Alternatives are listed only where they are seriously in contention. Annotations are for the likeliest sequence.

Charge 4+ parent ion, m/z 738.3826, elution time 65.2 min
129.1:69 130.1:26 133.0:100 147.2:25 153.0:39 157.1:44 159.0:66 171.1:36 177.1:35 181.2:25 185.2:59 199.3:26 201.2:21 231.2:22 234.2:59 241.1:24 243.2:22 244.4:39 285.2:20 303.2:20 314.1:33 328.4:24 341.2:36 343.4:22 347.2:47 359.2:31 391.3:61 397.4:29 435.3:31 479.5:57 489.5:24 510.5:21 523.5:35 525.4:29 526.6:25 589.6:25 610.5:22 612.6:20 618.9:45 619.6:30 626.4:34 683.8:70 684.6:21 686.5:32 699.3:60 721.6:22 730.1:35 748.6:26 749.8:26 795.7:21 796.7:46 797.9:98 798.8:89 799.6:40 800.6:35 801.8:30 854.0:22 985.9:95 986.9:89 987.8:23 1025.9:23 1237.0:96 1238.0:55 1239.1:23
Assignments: 147.2: y1+, 234.2: y2+, 347.2: y3+, 489.5: y5+, 626.4: y6+, 683.8: y7+, 796.7: y8+, 699.3: y13++, 797.9: y15++, 185.2: b2+, 589.6: b5+, 686.5: b6+, 314.1: b3+ or y6++, 1237.0: y12+ or y22-H2O++, 159.0: imm W, 684.6: y7+ iso1
Call: LAEFKPLWIEEPTC(cam)PDDILGHAAISK (prob. 0.99)
Formula: C135H208N32O40S
Monoisotopic mass: 2949.4946 Da
Precursor mass error: +2.3 ppm
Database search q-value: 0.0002
Observed mass: 2949.501 Da
Order taken from the database: L1-A2, E3-K5, L7-E11, P12-T13, C14-I18

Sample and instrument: The origin of the sample is Sus scrofa domesticus. Proteomics of seminal plasma extracellular vesicles from boars with extremely high or low sperm motility, to find protein biomarkers related to sperm motility. Twelve boars were studied, six per motility group. Proteins were proteolysed with trypsin. Acquisition: HCD on Orbitrap Fusion. Fragment m/z values are accurate only to about 0.5.